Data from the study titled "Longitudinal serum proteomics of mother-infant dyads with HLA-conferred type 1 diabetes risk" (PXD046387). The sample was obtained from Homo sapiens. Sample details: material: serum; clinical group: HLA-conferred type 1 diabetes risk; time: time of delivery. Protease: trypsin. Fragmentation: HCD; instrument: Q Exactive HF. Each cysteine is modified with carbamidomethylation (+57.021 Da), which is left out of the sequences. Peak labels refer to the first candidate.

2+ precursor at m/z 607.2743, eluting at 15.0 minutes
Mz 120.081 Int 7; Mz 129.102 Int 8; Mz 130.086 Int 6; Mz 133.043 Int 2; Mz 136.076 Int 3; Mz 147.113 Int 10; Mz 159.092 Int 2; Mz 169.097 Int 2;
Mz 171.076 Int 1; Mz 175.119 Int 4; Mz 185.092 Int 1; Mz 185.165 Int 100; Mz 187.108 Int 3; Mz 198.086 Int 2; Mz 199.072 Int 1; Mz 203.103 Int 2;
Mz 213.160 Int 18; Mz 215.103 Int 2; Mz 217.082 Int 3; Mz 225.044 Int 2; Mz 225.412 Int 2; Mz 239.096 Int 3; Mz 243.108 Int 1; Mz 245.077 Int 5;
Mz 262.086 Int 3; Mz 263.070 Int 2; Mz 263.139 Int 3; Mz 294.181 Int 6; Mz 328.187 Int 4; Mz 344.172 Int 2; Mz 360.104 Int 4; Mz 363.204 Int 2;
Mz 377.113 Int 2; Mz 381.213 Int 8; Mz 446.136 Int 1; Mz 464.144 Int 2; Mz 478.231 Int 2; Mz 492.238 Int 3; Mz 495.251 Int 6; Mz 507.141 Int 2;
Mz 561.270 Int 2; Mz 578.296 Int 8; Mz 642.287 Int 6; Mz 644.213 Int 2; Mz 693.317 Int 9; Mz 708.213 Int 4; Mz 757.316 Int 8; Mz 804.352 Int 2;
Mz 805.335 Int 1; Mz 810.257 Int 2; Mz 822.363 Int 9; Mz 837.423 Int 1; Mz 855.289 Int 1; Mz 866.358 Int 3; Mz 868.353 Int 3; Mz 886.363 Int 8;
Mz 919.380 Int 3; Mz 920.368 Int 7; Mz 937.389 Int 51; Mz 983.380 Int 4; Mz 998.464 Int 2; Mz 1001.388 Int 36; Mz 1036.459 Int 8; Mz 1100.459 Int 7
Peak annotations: 185.165 [a2+], 937.389 [y8-CH4SO+], 1001.388 [y8+], 213.160 [b2+], 147.113 [y1+], 822.363 [y7-CH4SO+], 693.317 [y6-CH4SO+], 129.102 [y1-H2O+], 381.213 [y3+], 1036.459 [y9-CH4SO+], 757.316 [y6+], 578.296 [y5-CH4SO+], 886.363 [y7+], 120.081 [immonium F], 1100.459 [y9+], 920.368 [b8+], 642.287 [y5+], 495.251 [y4+], 130.086 [y1-NH3+], 294.181 [y2+], 245.077 [int DE], 328.187 [b3+], 983.380 [y8-H2O+], 360.104 [int DED], 262.086 [int M(ox)N], 217.082 [int DE-CO], 187.108 [int VD-CO], 868.353 [y7-H2O+], 215.103 [int VD], 478.231 [y4-NH3+], 464.144 [int DM(ox)NS], 507.141 [int DEDM(ox)], 377.113 [int DM(ox)N], 263.070 [int DM(ox)], 363.204 [y3-H2O+]
Possible sequences:
* LVDEDM(ox)NSFK	very strong, 99%
Error: +0.7 ppm | Share of listed intensity explained: 86% | Backbone bonds with an ion: 9 of 9 | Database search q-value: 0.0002 | Taxon: Homo sapiens | Order taken from the database: none